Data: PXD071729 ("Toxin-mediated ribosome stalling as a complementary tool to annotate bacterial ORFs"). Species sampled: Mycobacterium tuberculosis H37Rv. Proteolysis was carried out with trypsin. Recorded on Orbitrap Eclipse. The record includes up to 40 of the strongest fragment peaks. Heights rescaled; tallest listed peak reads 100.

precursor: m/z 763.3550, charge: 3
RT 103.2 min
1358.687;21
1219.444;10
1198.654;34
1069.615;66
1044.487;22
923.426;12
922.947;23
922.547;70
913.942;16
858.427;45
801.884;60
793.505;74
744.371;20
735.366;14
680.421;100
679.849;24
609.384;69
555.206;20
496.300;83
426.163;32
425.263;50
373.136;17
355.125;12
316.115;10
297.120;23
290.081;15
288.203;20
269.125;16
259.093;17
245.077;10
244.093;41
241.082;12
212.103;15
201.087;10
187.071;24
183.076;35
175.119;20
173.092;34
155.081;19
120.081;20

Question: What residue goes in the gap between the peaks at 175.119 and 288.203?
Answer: The interval measures 113.084 and matches leucine or isoleucine (L/I), residue mass 113.084.

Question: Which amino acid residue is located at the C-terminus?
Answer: R (arginine).

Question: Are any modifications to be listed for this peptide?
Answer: Yes, this peptide carries carbamidomethylation on C10.

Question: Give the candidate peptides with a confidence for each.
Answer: {"EAGGEELDEC[+57.0215]EFELALAHLR": "99%"}

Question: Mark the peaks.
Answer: 120.081 imm(F), 173.092 a2+, 175.119 y1+, 183.076 b2-H2O+, 187.071 internal-GE, 201.087 b2+, 241.082 internal-EE-H2O, 244.093 internal-GGE, 245.077 internal-DE, 259.093 internal-EE, 288.203 y2+, 290.081 internal-EC[+57.0215], 297.120 b4-H2O+, 316.115 internal-GEE, 373.136 internal-GGEE, 425.263 y3+, 426.163 b5-H2O+, 496.300 y4+, 555.206 b6-H2O+, 609.384 y5+, 679.849 y11++, 680.421 y6+, 735.366 y12-H2O++, 744.371 y12++, 793.505 y7+, 801.884 y13++, 858.427 y14++, 913.942 y15-H2O++, 922.547 y8+, 922.947 y15++, 1044.487 y18++, 1069.615 y9+, 1198.654 y10+, 1219.444 b11+, 1358.687 y11+

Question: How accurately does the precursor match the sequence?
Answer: theoretical_mz=763.3548; error=+0.2 ppm.